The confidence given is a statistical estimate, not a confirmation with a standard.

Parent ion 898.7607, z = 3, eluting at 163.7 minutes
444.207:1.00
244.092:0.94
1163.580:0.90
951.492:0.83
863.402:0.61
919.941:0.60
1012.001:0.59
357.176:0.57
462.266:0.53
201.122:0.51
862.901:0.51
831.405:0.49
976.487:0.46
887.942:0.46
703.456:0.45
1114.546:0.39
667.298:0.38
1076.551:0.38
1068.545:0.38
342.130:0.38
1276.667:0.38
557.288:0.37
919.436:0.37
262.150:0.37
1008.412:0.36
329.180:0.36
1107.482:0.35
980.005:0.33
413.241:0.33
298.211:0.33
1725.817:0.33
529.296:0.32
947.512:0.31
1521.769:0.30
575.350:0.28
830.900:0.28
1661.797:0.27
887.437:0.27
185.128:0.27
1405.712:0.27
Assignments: y(8)+ = 951.492; y(9)+ = 1114.546; b(6)+ = 667.298; b(9)+ = 1008.412; b(10)+ = 1107.482
Candidates:
1. HGE[Methyl]EVTPEDVLSAAMYPDVFAQFK - 20%
2. HGEE[Methyl]VTPEDVLSAAMYPDVFAQFK - 20%
3. something unlisted - 60%
The peaks do not settle the modification site.

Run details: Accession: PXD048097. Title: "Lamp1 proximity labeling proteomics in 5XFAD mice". The sample was sourced from Mus musculus. The protease here was trypsin. Tandem mass spectra were obtained on Q Exactive by means of HCD fragmentation.